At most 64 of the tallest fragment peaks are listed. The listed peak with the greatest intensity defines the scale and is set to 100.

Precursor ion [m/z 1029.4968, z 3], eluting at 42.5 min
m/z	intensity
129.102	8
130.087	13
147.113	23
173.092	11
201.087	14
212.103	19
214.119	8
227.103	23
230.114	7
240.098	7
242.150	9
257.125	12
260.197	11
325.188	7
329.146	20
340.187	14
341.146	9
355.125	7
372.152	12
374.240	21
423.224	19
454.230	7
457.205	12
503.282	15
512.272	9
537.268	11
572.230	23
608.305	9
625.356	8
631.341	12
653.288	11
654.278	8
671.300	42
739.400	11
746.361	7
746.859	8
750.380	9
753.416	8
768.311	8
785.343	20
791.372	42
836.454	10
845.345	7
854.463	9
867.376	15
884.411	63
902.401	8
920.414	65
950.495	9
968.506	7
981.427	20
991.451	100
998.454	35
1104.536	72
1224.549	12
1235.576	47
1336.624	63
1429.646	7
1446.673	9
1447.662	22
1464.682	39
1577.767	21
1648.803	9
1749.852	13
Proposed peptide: AEQQDVNVNPEITALQTMLAEC[Carbamidomethyl]QENLK (confidence 99%)
Mods: carbamidomethylation on C22
Monoisotopic mass: 3085.4696 Da
Mass error: -0.3 ppm
Matched intensity: 86%
Bonds covered: 24 of 26
From protein: Centrosomal protein of 44 kDa (CEP44, Q9C0F1)
Protein positions: 223-249
Observed mass: 3085.469 Da
Peak identities: 991.451 (y8); 1104.536 (y9); 920.414 (y7); 884.411 (b8); 1336.624 (y11); 1235.576 (y10); 671.300 (b6); 791.372 (y6); 1464.682 (y12); 998.454 (b9); 227.103 (internal-PE); 147.113 (y1); 572.230 (b5); 1447.662 (y12-NH3); 1577.767 (y13); 374.240 (y3); 981.427 (b9-NH3); 785.343 (b7); 329.146 (b3); 212.103 (internal-NP); 503.282 (y4); 201.087 (b2); 340.187 (internal-PEI); 1749.852 (y15); 130.087 (y1-NH3); 257.125 (internal-QQ); 1224.549 (b11); 457.205 (b4); 631.341 (y5); 372.152 (internal-QQD); 173.092 (a2); 260.197 (y2); 653.288 (b6-H2O); 341.146 (internal-NPE); 242.150 (internal-LQ); 1648.803 (y14); 1446.673 (y12-H2O); 512.272 (internal-PEITA); 625.356 (internal-PEITAL); 654.278 (b6-NH3); 902.401 (y7-H2O); 214.119 (internal-VN); 768.311 (b7-NH3); 129.102 (y1-H2O); 454.230 (internal-NPEI); 230.114 (internal-QT)

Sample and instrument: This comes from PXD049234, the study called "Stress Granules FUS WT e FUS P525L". Species sampled: Homo sapiens. Sample details: material: stress granule immunoprecipitate; genotype: FUS P525L; treatment: anti-GFP pull-down (GFP-G3BP1); stress: sodium arsenite 0.5 mM. Protein digestion was performed with trypsin. Instrument: Orbitrap Exploris 480 (fragmentation by HCD).